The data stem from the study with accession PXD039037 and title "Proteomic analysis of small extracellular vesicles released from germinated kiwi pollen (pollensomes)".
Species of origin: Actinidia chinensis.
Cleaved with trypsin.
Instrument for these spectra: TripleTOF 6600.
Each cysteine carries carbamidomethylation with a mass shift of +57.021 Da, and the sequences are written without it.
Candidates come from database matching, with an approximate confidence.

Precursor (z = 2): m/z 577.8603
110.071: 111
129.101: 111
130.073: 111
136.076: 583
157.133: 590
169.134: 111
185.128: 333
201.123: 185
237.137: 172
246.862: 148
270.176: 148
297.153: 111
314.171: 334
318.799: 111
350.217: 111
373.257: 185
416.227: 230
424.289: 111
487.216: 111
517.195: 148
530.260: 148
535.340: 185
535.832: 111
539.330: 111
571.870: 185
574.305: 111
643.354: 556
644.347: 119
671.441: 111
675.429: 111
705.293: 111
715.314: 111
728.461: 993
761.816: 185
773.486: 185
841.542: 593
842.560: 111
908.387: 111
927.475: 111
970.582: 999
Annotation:
671.441,y6
728.461,y7 +G
841.542,y8 +L
970.582,y9 +E
185.128,b2 +AI
314.171,b3 +E
129.101,y1-H2O
201.123,y2-NH3
157.133,a2
Peptide call: AIELGLQVIAK
Confidence: 0.90
Precursor error: -0.9 ppm
Intensity explained: 46%
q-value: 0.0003
Source protein: Acetyl-CoA acetyltransferase (CEY00_Acc13574, A0A2R6QWF2)
Taxon: Actinidia chinensis
Observed mass: 1153.706 Da
Residues whose order the peaks leave open: A1-I2, L6-K11